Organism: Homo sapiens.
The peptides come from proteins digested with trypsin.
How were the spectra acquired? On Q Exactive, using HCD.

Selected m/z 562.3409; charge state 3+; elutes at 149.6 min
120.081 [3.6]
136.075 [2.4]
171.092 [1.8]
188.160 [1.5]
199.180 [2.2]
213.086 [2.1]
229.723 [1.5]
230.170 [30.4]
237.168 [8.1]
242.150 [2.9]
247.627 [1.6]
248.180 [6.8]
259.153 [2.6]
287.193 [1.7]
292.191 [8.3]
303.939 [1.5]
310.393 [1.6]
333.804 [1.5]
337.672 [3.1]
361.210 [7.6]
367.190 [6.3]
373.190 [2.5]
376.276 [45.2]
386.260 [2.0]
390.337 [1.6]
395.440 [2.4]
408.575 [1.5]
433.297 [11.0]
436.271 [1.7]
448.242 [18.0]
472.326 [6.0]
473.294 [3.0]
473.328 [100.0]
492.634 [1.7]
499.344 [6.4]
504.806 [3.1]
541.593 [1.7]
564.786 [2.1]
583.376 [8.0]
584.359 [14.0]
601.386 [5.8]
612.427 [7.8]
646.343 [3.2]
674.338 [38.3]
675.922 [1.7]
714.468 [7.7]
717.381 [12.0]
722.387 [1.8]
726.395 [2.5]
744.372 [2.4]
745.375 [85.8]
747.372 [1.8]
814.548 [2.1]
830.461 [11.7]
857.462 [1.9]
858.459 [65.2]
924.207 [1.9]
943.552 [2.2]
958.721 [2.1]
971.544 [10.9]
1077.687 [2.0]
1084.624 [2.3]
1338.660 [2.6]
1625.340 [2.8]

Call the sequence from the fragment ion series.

In neutral form, the 3+ precursor at m/z 562.3409 has a mass of 1684.001 Da.

The y series goes from the C-terminus, and its starting value is water plus a proton (19.018):
y1 376.276: +357.258 = K(+229.16)
y2 473.328: +97.052 = P
y3 601.386: +128.058 = Q
y4 714.468: +113.082 = L/I
Difference between MH+ and the last y ion: 970.54 = an open gap

The b ladder begins at 1.007 (a proton) and is read from the N-terminus:
b1 361.210: +360.203 = M with the terminal +229.16
b2 448.242: +87.032 = S
b4 674.338: +226.096 = a gap, perhaps E + P
b5 745.375: +71.037 = A
b6 858.459: +113.084 = L/I
b7 971.544: +113.085 = L/I
b8 1084.624: +113.080 = L/I
The whole peptide (MH+ - H2O) lies 582.37 above the last b ion, matching an open gap

So far the sequence reads (+229.16)-MS[226.096 Da]ALLLQPK(+229.16), with masses in place of the unread parts. Read L as L or I.

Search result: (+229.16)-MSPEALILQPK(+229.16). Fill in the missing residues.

The gap of 226.096 is PE, calculated 226.095.
The whole peptide comes to 1684.000 Da, against 1684.001 measured.

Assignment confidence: 0.99
Identified fragments:
376.276: y1 +K(+229.16)
473.328: y2 +P
237.168: y2²⁺
601.386: y3 +Q
714.468: y4 +L
361.210: b1 +(+229.16)-M
448.242: b2 +S
674.338: b4 +PE
745.375: b5 +A
858.459: b6 +L
971.544: b7 +I
1084.624: b8 +L
583.376: y3-H2O
584.359: y3-NH3
646.343: a4
717.381: a5
830.461: a6
943.552: a7
242.150: internal LQ
230.170: intact tag